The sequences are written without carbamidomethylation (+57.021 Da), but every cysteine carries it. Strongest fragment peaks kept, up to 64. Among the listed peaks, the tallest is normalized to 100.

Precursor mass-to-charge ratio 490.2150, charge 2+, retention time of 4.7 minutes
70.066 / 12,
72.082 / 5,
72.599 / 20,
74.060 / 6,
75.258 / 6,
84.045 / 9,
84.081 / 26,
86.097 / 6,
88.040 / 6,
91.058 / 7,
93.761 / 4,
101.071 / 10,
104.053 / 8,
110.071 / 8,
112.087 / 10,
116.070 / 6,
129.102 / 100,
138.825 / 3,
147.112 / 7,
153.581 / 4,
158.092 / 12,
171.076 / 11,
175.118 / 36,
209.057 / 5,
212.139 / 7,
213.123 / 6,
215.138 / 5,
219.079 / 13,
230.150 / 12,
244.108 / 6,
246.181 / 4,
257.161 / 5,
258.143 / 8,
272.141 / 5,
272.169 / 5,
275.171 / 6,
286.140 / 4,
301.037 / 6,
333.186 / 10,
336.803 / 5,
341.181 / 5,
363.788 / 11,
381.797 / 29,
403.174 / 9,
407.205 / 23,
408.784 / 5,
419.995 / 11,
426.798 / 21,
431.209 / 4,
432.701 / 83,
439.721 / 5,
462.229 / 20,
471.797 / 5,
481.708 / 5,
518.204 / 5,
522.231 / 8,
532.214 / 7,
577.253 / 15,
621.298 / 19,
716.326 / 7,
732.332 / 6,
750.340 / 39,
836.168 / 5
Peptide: DMRDEGTR (confidence 0.99)
Modified residues: none; Elemental formula: C36H62N14O16S; Calculated monoisotopic mass: 978.4189 Da; Precursor error: -3.5 ppm; Intensity explained: 33%; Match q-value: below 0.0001; Protein match: Chemotaxis methyl-accepting receptor HlyB-like 4HB MCP domain-containing protein (NITMOv2_4295, A0A0K2GJ58); Residues: 192-199; Species: Nitrospira moscoviensis; Observed mass: 978.415 Da; Order taken from the database: M2-R3, G6-T7
Peak assignments: {"74.060": "imm. T", "84.045": "imm. E-H2O", "88.040": "a1", "104.053": "imm. M", "112.087": "imm. R-NH3", "158.092": "y1-NH3", "175.118": "y1", "219.079": "a2", "333.186": "y3", "403.174": "b3", "432.701": "y7^2", "462.229": "y4", "518.204": "b4", "532.214": "MRDE internal", "577.253": "y5", "716.326": "y6-NH3"}
Looks chimeric with: TKEVDTMR [z=2] - b2 230.150, y3 407.205, y4 522.231, y5 621.298, y6 750.340

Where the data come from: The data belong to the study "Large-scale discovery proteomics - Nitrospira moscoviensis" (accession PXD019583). Taxon: Nitrospira moscoviensis. Proteins were cut into peptides with trypsin. MS/MS acquired on Q Exactive.